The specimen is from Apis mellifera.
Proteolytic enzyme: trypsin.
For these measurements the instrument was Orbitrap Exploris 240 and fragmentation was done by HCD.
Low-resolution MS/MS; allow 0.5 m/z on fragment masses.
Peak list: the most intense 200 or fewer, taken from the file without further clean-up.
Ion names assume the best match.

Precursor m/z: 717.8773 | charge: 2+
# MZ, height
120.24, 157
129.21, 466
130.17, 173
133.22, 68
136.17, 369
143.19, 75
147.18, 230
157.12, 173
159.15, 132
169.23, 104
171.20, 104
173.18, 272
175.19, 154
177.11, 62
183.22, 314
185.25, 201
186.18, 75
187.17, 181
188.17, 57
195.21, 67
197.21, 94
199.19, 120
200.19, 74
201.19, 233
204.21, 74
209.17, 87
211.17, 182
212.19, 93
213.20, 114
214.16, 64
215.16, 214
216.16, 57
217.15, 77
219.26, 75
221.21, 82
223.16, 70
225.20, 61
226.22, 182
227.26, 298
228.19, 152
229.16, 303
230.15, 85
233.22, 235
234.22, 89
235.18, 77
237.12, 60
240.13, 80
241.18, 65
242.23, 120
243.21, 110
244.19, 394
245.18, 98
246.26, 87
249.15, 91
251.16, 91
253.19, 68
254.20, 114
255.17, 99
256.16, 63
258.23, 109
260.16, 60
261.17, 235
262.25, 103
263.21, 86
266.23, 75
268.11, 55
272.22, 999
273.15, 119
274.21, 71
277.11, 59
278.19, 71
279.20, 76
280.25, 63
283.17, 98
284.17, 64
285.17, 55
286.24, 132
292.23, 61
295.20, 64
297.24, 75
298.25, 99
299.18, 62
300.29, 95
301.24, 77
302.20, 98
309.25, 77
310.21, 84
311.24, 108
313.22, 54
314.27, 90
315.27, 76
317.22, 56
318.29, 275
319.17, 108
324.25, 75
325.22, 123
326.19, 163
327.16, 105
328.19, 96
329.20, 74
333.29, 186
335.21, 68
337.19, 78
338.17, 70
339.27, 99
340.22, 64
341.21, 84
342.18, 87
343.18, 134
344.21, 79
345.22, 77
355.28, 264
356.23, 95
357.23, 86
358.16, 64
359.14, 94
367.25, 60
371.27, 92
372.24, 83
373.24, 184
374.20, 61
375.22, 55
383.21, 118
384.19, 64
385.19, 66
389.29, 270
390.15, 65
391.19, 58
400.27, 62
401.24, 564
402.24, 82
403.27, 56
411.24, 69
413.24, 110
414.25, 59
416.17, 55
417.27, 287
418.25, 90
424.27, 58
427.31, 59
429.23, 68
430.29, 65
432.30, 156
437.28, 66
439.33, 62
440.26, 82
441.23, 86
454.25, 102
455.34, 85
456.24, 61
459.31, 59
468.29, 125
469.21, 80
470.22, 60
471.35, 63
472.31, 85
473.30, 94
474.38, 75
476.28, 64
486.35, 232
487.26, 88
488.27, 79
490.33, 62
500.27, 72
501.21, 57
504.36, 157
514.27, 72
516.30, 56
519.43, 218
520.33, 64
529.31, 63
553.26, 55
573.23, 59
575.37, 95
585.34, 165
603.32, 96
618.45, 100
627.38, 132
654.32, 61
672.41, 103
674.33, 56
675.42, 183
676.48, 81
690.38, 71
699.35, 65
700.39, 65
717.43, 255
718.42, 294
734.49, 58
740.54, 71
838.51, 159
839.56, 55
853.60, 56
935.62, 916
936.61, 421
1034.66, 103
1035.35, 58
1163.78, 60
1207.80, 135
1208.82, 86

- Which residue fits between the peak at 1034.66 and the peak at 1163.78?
  For a gap of 129.12, the match is glutamate (E), with residue mass 129.04.

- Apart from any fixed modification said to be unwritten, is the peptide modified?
  Modifications to report: none.

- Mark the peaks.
  129.21 (y1-H2O) | 136.17 (imm Y) | 147.18 (y1) | 173.18 (b2) | 244.19 (a3) | 246.26 (y2) | 254.20 (b3-H2O) | 272.22 (b3) | 333.29 (y3) | 373.24 (a4) | 383.21 (b4-H2O) | 401.24 (b4) | 402.24 (b4 iso1) | 432.30 (y4) | 472.31 (a5) | 500.27 (b5) | 519.43 (y5) | 520.33 (y5 iso1) | 618.45 (y6) | 675.42 (y7) | 676.48 (y7 iso1) | 838.51 (y8) | 839.56 (y8 iso1) | 935.62 (y9) | 936.61 (y9 iso1) | 1034.66 (y10) | 1163.78 (y11)

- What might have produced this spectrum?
  DGVEVPYGVSVSVK - 0.99